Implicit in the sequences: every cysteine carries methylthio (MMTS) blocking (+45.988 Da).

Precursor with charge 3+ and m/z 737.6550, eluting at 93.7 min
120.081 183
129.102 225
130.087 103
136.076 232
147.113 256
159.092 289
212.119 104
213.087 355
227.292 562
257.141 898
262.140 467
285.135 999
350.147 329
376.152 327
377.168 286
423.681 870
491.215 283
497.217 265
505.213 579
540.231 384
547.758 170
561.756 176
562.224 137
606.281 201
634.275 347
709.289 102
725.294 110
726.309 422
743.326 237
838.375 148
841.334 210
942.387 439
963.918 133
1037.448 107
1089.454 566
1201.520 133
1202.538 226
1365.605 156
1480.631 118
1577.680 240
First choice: HFPDHPDYLFTDWYDDK
Match confidence: very strong
Alternatives: none
Elemental formula: C105H131N23O31; Calculated monoisotopic mass: 2209.9381 Da; Mass error: +2.3 ppm; Backbone bonds with an ion: 15 of 16; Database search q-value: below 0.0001
Peak labels:
mz,ion
120.08,Imm-F
129.10,y1-18
130.09,y1-17
136.08,Imm-Y
147.11,y1
159.09,Imm-W
213.09,internal PD
257.14,a2
262.14,y2
285.14,b2
350.15,internal PDH
376.15,internal PDY
377.17,y3
423.68,b7^2
497.22,b4
505.21,b8^2
540.23,y4
561.76,b9^2
562.22,internal PDHPD
606.28,a5
634.28,b5
709.29,y5-17
725.29,internal PDHPDY
726.31,y5
743.33,b12^2
841.33,y6
942.39,y7
963.92,y15^2
1037.45,y16^2
1089.45,y8
1202.54,y9
1365.61,y10
1480.63,y11
1577.68,y12

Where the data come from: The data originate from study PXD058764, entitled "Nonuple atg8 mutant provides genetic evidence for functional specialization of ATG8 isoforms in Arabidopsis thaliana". The sample derives from Arabidopsis thaliana. The sample: strain: Col-0; material: seedlings, 7-day-old; extract: streptavidin pull-down of biotinylated proteins, on-bead trypsin digest. The protein sample was treated with trypsin for digestion. The fragmentation method was HCD, and the measurements were made on Orbitrap Exploris 480.